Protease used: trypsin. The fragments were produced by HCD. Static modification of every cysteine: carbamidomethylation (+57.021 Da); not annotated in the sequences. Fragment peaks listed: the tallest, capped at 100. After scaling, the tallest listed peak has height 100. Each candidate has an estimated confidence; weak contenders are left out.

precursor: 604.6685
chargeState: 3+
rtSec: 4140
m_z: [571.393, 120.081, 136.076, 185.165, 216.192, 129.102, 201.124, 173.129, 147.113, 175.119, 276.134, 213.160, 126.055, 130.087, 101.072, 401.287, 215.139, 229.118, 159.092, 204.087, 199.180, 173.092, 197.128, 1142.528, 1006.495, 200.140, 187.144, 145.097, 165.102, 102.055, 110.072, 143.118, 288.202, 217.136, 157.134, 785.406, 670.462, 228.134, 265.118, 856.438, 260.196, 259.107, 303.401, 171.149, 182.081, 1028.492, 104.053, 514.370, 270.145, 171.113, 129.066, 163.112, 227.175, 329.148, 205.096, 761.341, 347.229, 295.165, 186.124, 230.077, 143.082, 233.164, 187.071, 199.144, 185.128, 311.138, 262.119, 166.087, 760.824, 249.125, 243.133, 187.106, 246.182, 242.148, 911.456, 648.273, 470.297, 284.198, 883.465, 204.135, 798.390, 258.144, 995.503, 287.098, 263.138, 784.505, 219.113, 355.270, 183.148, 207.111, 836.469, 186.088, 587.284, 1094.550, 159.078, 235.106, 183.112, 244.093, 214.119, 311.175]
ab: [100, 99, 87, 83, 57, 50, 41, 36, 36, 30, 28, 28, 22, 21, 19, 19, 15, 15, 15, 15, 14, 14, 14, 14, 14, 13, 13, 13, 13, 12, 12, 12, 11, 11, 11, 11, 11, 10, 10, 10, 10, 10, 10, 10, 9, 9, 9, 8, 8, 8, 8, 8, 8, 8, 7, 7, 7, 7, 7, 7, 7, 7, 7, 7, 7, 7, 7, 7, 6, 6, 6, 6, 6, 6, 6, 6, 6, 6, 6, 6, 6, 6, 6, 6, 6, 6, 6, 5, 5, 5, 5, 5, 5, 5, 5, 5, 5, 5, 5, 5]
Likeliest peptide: KLLDQ[Deamidated]GEAGDNVGLLLR
Certainty: very likely
Mods: deamidation on Q5
Molecular formula: C78H134N22O27
Calculated monoisotopic mass: 1810.9789 Da
Mass error: +2.6 ppm
Explained intensity: 17%
Observed mass: 1810.984 Da
Fragment annotation:
* 102.055 = imm. E
* 175.119 = y1
* 288.202 = y2
* 355.270 = b3
* 401.287 = y3
* 470.297 = b4
* 514.370 = y4
* 571.393 = y5
* 670.462 = y6
* 784.505 = y7
* 785.406 = b7
* 856.438 = b8
* 1028.492 = b10
* 1142.528 = b11